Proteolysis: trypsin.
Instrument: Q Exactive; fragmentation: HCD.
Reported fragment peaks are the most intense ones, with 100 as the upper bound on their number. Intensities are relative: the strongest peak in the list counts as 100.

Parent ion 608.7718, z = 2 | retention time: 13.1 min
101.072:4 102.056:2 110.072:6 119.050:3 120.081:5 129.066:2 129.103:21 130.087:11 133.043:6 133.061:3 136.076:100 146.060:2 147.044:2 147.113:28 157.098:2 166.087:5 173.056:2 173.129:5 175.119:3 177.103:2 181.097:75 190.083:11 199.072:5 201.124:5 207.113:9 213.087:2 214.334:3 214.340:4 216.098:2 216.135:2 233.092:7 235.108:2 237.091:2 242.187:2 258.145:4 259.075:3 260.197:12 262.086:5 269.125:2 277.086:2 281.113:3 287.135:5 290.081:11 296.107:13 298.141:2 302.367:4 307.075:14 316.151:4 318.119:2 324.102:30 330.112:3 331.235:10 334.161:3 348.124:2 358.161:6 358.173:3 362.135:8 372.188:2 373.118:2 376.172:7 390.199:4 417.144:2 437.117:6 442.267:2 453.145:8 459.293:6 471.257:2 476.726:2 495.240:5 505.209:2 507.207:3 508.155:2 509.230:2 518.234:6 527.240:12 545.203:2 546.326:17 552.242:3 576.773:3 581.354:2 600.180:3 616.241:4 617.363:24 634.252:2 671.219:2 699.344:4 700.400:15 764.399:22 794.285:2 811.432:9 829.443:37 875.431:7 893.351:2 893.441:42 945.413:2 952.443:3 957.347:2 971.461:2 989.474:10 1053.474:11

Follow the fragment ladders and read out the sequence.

The precursor is at m/z 608.7718, its charge is 2+, and its neutral mass is 1215.529 Da.

y-ion series, C-terminus onward, starting at 19.018 (water plus a proton):
y1 147.113: +128.095 = K
y2 260.197: +113.084 = L/I
y3 331.235: +71.038 = A
y4 459.293: +128.058 = Q
y5 546.326: +87.033 = S
y6 617.363: +71.037 = A
y7 764.399: +147.036 = M(+15.99)
y8 893.441: +129.042 = E
y9 1053.474: +160.033 = C(+57.02)
Spacing between the final y ion and MH+: 163.06 = Y

The b series is read from the N-terminus and starts from a proton (1.007):
b2 324.102: +323.095 = perhaps C(+57.02) + Y (order unknown)
b3 453.145: +129.043 = E
b4 600.180: +147.035 = M(+15.99)
b5 671.219: +71.039 = A
b ion 957.347: +286.128 = an unassigned stretch
From the last b ion to the whole peptide (MH+ - H2O): 241.18 = perhaps K + L/I (order unknown)

So the match is YC[+57.0215]EM[+15.9949]ASQALK, and its mass works out to 1215.526 Da. Telling L from I takes more than these masses.

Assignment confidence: very high
Peak annotations: Imm-Q at 101.072; Imm-E at 102.056; y1-H2O at 129.103; y1-NH3 at 130.087; Imm-C(cam) at 133.043; Imm-Y at 136.076; y1 at 147.113; internal-SQ at 216.098; y2-H2O at 242.187; internal-EM[+15.9949]-H2O at 259.075; y2 at 260.197; internal-C[+57.0215]E-CO at 262.086; internal-ASQ-H2O at 269.125; internal-EM[+15.9949] at 277.086; internal-ASQ at 287.135; internal-C[+57.0215]E at 290.081; a2 at 296.107; b2 at 324.102; internal-EM[+15.9949]A-H2O at 330.112; y3 at 331.235; internal-EM[+15.9949]A at 348.124; internal-ASQA at 358.173; internal-C[+57.0215]EM[+15.9949] at 437.117; y4-NH3 at 442.267; b3 at 453.145; y4 at 459.293; y9-CH4SO++ at 495.240; internal-C[+57.0215]EM[+15.9949]A at 508.155; y9-H2O++ at 518.234; y9++ at 527.240; y5 at 546.326; precursor-CH4SO++ at 576.773; b4 at 600.180; y6 at 617.363; b5 at 671.219; y7-CH4SO at 700.400; y7 at 764.399; y8-CH4SO at 829.443; y8-H2O at 875.431; b8-CH4SO at 893.351; y8 at 893.441; b8 at 957.347; y9-CH4SO at 989.474; y9 at 1053.474